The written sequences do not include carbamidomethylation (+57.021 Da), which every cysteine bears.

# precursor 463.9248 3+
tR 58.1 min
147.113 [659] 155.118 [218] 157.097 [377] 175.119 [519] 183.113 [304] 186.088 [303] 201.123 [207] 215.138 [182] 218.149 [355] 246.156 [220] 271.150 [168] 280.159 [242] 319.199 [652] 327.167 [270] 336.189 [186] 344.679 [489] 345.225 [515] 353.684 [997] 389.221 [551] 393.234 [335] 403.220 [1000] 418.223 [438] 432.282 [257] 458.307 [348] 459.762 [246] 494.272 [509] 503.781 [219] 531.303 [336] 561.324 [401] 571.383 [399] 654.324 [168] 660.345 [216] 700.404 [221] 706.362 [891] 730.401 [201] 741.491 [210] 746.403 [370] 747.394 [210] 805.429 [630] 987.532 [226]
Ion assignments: 175.119 y1, 246.156 y2, 345.225 y3, 458.307 y4, 271.150 b2, 418.223 b3, 531.303 b4, 660.345 b5
Likeliest peptide: RNFIESNALVAR (very strong)
Modified residues: none | Formula: C60H100N20O18 | Theoretical neutral mass: 1388.7524 Da | Matched intensity: 18% | Cleavages seen: 8 of 11 | Source protein: DNA gyrase subunit B (gyrB, Q1LSI7) | Protein positions: 826-837 | Organism: Cupriavidus metallidurans | Precursor neutral mass: 1388.753 Da | Residues the ladder does not order: R1-N2, S6-A8
Likely co-fragmented peptide: VRHPSEVLSVGQEITAK [z=4] - 147.113 y1, 218.149 y2, 319.199 y3, 393.234 b3, 432.282 y4, 561.324 y5, 706.362 b6, 746.403 y7, 805.429 b7

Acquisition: The analysed material came from Cupriavidus metallidurans CH34. Recorded for this sample: medium: Tris-buffered mineral salt medium with sodium gluconate. Protease used: trypsin. Measured on Orbitrap Exploris 480 (HCD).